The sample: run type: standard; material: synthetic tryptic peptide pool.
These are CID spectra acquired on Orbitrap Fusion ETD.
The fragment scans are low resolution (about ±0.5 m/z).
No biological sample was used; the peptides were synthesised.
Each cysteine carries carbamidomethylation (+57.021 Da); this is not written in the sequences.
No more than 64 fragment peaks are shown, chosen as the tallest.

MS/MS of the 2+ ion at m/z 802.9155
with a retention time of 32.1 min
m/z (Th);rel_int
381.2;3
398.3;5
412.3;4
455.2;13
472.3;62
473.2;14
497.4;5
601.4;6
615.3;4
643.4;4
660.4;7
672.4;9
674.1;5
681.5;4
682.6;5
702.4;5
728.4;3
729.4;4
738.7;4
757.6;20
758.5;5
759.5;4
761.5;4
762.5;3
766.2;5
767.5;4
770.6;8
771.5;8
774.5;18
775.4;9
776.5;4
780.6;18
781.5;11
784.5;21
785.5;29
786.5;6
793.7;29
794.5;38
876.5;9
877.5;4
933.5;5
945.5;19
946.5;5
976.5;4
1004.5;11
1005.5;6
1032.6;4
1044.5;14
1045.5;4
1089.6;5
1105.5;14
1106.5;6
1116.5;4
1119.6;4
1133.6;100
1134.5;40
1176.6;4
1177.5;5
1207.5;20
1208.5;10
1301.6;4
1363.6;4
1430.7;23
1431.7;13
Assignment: AGLRYVCLAEPAER
Confidence: very strong
Other possibilities: n/a
Chemical formula: C69H113N21O21S | Calculated monoisotopic mass: 1603.8141 Da | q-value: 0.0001 | Neutral mass: 1603.816 Da | Order taken from the database: A1-L3, P11-A12
Fragment assignments:
  381.2 b4-NH3
  398.3 b4
  455.2 y4-NH3
  472.3 y4
  601.4 y5
  643.4 b6-NH3
  660.4 b6
  672.4 y6
  785.5 y7
  786.5 y7 iso1
  793.7 precursor-H2O^2+
  933.5 b8
  945.5 y8
  946.5 y8 iso1
  976.5 a9
  1004.5 b9
  1005.5 b9 iso1
  1044.5 y9
  1045.5 y9 iso1
  1105.5 a10
  1116.5 b10-NH3
  1133.6 b10
  1134.5 b10 iso1
  1207.5 y10
  1208.5 y10 iso1
  1301.6 b12
  1363.6 y11
  1430.7 b13
  1431.7 b13 iso1